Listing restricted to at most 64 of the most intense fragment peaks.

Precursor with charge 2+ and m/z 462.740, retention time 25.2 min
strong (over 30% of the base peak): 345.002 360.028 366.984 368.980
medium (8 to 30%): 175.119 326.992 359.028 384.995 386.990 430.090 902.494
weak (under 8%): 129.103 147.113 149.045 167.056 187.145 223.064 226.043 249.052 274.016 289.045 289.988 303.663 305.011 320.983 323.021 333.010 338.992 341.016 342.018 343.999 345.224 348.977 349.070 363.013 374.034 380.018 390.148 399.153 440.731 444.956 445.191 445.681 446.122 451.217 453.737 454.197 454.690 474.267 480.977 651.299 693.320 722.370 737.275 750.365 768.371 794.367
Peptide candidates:
1) LTVDEAVR, carrying a sodium ion in place of a proton (+21.982 Da) at an undetermined site (40%)
Measured neutral mass: 923.465 Da
Peak identities: 175.119 is y1; 187.145 is a2; 345.224 is y3; 451.217 is b4; 453.737 is prec-H2O²⁺; 474.267 is y4; 651.299 is b6; 693.320 is y6-NH3; 722.370 is a7; 750.365 is b7; 794.367 is y7-NH3

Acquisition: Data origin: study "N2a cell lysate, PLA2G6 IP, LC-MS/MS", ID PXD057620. Sample organism: Mus musculus. Experimental condition: strain: N2a; material: cell lysate; treatment: PLA2G6 antibody pull-down; medium: DMEM with 10% fetal bovine serum; extract: co-immunoprecipitation, in-gel trypsin digest. Peptides were produced with trypsin as the protease. The instrument was Q Exactive, and the fragmentation method was HCD.